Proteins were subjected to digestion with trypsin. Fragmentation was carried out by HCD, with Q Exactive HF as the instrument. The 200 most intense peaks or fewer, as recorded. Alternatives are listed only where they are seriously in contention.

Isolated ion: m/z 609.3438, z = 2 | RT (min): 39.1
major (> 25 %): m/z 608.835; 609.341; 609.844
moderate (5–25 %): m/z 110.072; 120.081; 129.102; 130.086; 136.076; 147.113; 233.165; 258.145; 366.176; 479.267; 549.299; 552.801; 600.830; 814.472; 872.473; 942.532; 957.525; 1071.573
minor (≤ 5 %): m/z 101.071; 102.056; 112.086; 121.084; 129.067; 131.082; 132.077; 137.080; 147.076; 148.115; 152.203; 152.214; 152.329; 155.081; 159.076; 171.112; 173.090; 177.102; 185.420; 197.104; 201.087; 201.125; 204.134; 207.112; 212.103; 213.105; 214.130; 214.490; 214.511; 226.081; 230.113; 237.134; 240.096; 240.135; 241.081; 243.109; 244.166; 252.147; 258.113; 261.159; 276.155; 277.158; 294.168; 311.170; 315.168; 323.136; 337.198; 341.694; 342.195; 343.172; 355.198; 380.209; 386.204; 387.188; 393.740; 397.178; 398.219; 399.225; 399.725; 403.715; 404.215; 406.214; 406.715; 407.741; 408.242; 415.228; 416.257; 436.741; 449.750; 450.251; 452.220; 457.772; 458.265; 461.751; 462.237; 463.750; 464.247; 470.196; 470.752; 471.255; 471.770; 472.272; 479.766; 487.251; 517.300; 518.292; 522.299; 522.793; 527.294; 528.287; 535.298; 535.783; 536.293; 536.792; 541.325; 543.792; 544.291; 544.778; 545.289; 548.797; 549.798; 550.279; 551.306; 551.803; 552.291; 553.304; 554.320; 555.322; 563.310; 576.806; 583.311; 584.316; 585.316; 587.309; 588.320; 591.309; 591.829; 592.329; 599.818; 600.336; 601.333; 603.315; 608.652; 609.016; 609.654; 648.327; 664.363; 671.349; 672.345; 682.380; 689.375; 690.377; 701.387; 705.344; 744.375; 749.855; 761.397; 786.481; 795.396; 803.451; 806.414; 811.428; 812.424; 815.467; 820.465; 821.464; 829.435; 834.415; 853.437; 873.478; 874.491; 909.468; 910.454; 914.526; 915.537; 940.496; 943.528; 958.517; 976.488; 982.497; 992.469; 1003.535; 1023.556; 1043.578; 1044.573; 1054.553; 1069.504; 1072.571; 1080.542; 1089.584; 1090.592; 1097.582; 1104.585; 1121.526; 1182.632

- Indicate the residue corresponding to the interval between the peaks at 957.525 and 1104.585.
  Taking the difference yields 147.060, in agreement with phenylalanine (F), residue mass 147.068.

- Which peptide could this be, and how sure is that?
  LFHRFLQEK
Match confidence: 99%

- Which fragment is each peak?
  y1 147.113, y2 276.155, y3 404.215, y4 517.300, y5 664.363, y6 820.465, y7 957.525, y7 2+ 479.267, y8 1104.585, y8 2+ 552.801, b2 261.159, b3 398.219, b4 554.320, b5 701.387, b6 814.472, b6 2+ 407.741, b7 942.532, b7 2+ 471.770, b8 1071.573, b8 2+ 536.293, y1-H2O 129.102, y1-NH3 130.086, y2-H2O 258.145, y3-H2O 386.204, y3-NH3 387.188, y6-NH3 803.451, y7-NH3 940.496, y7-NH3 2+ 470.752, y8-H2O 2+ 543.792, y8-NH3 2+ 544.291, b3-H2O 380.209, b8-NH3 1054.553, a2 233.165, a6 786.481, a8 1043.578, p-H2O 2+ 600.336, p-NH3 2+ 600.830, p 2+ 609.341, internal HR 294.168, Imm-Q 101.071, Imm-E 102.056, Imm-H 110.072, Imm-R-NH3 112.086, Imm-F 120.081, Imm-F M+1 121.084, y1 M+1 148.115, y2 M+1 277.158, b3 M+1 399.225, b6 2+ M+1 408.242, y7-NH3 2+ M+1 471.255, b7 2+ M+1 472.272, y7 2+ M+1 479.766, b8 2+ M+1 536.792, y8 2+ M+1 553.304, b4 M+1 555.322, p-NH3 2+ M+1 601.333, p 2+ M+1 609.844, y6 M+1 821.464, b7 M+1 943.528, a8 M+1 1044.573, b8 M+1 1072.571

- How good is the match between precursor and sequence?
  The error is +1.1 ppm, given a calculated m/z of 609.3431.

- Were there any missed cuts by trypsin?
  The count is 1, after R4.

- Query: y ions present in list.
  y1, y2, y3, y4, y5, y6, y7 and y8.